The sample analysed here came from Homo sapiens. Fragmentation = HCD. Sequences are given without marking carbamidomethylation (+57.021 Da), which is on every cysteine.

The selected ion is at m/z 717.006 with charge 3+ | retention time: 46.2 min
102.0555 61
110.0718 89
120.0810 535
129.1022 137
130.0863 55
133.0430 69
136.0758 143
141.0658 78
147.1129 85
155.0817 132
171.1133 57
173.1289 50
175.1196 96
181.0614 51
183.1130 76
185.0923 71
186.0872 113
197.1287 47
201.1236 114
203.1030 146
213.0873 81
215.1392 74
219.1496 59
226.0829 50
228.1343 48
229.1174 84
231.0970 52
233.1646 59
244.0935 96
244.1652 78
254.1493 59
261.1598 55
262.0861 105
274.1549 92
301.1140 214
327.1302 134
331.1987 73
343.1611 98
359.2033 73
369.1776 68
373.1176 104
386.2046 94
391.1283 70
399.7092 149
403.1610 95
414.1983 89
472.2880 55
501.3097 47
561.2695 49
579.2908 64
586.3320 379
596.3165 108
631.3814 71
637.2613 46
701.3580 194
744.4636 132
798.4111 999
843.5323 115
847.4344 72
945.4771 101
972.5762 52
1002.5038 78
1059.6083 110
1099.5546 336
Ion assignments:
102.06: imm E
120.08: imm F
155.08: internal PG
185.09: y2-H2O
186.09: b3
201.12: internal DL-CO
203.10: y2
213.09: internal PD
226.08: internal EN-H2O
228.13: y4-NH3^2
229.12: internal DL
233.16: internal LF-CO
244.09: internal EN
261.16: internal LF
262.09: internal NM[Oxidation]
301.11: b4
327.13: internal PDN
343.16: internal VEN
359.20: y3
373.12: internal ENM[Oxidation]-H2O
386.20: a5
391.13: internal ENM[Oxidation]
399.71: y7^2
414.20: b5
472.29: y4
561.27: b6
586.33: y5
596.32: internal PDNIR
701.36: y6
798.41: y7
945.48: y8
1002.50: y9
1099.55: y10
Ranked matches:
  GGADLFVENM[Oxidation]PGFPDNIRPS (high)
Intensity explained: 68%
Protein match: Adipocyte plasma membrane-associated protein (APMAP, Q9HDC9)
Residues: 292-311